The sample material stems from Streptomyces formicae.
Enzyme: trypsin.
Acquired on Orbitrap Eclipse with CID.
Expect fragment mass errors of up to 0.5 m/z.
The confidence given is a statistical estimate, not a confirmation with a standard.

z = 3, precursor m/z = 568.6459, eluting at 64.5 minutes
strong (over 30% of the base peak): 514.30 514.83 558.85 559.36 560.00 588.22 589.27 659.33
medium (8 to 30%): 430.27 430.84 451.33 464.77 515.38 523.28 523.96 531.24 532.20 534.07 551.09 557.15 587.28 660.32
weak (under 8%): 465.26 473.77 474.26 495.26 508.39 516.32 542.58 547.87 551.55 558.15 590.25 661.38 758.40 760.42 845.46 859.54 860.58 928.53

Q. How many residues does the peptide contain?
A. 15 amino acid residues.

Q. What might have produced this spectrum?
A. [TMTpro]-IEGVGVSVAGPDGSR [99%]

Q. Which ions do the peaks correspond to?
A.
* 588.22 = y6
* 558.85 = b9^2+
* 514.30 = b8-H2O^2+ or y5-NH3
* 659.33 = y7
* 589.27 = y6 13C
* 531.24 = y5
* 523.28 = b8^2+
* 430.27 = b6^2+
* 587.28 = b10^2+
* 532.20 = y5 13C
* 551.09 = y12^2+
* 473.77 = b7^2+
* 859.54 = b6
* 760.42 = b5
* 845.46 = y9
* 758.40 = y8
* 928.53 = b7-H2O

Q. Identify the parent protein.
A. Putative oxygenase subunit (KY5_5431, A0A291QFF6), residues 72 to 86.

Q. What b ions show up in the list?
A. b5, b6, b7, b8, b9 and b10.

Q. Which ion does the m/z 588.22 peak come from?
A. The peak at m/z 588.22 belongs to y6, i.e. the last 6 residues (GPDGSR), charge 1+.

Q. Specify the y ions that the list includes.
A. y5, y6, y7, y8, y9 and y12.